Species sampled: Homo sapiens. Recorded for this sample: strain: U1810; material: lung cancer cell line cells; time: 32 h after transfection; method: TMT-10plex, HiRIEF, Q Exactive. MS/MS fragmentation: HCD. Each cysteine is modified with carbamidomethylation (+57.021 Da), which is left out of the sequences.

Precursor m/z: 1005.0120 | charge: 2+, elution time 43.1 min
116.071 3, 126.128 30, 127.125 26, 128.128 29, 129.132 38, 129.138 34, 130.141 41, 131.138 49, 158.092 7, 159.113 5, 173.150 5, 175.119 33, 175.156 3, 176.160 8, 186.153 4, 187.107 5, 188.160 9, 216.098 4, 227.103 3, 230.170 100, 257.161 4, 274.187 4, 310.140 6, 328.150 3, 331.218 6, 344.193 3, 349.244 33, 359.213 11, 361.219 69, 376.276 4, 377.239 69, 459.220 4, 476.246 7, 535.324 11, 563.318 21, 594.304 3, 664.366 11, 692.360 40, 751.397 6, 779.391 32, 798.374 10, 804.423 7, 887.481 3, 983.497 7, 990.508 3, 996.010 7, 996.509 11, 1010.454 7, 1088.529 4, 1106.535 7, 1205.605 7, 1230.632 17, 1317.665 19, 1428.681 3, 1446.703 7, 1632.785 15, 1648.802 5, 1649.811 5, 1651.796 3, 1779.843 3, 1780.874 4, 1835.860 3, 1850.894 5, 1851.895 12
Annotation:
175.119: y(1) +R
274.187: y(2) +V
361.219: y(3) +S
476.246: y(4) +D
804.423: y(7) +SQL
1230.632: y(11)
1317.665: y(12) +S
1446.703: y(13) +E
1632.785: y(14) +W
1779.843: y(15) +F
158.092: y(1)-NH3
257.161: y(2)-NH3
344.193: y(3)-NH3
459.220: y(4)-NH3
310.140: internal PET-H2O
328.150: internal PET
Match: TKFWESPETVSQLDSVR (0.90)
Intensity explained: 22% | Species: Homo sapiens | Order not shown by the fragments: T1-K2, P7-V10, S11-L13